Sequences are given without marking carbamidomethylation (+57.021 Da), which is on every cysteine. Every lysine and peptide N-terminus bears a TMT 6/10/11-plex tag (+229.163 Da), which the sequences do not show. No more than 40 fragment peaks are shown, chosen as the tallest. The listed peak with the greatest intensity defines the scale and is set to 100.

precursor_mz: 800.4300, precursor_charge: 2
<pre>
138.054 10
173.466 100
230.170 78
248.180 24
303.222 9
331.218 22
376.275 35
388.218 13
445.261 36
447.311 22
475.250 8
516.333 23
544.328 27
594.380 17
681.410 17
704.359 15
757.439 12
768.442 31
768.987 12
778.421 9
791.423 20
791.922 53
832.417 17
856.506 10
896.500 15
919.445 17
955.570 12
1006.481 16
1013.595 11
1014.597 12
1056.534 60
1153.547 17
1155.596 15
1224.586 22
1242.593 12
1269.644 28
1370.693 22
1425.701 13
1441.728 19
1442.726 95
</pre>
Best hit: TNVCQSSFAK
P(correct): 0.99
Alternatives: none
Modifications: only the fixed ones | Chemical formula: C63[13C]8H116N16[15N]2O21S | Monoisotopic mass: 1598.8492 Da | Source protein: Uncharacterized protein (CTHT_0066800, G0SGL9) | Protein positions: 675-684 | Species: Chaetomium thermophilum | Order taken from the database: none
Assignments:
230.17  tag ion
303.22  a1
331.22  b1
376.28  y1
445.26  b2
447.31  y2
516.33  a3
544.33  b3
594.38  y3
681.41  y4
704.36  b4
768.44  y5
791.42  parent-H2O++
791.92  parent-NH3++
832.42  b5
896.50  y6
919.45  b6
1006.48  b7
1056.53  y7
1153.55  b8
1155.60  y8
1224.59  b9
1269.64  y9

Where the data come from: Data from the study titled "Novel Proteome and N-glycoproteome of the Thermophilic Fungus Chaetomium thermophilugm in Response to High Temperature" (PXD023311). Taxon: Thermochaetoides thermophila. Experimental condition: strain: CGMCC 3.17990; material: mycelium; medium: CCM medium; time: 3 days growth; temperature: 30, 50 and 55 °C mixed in one TMT set; fraction: 15. The peptides come from proteins digested with trypsin. Instrument and fragmentation method: Q Exactive Plus, HCD.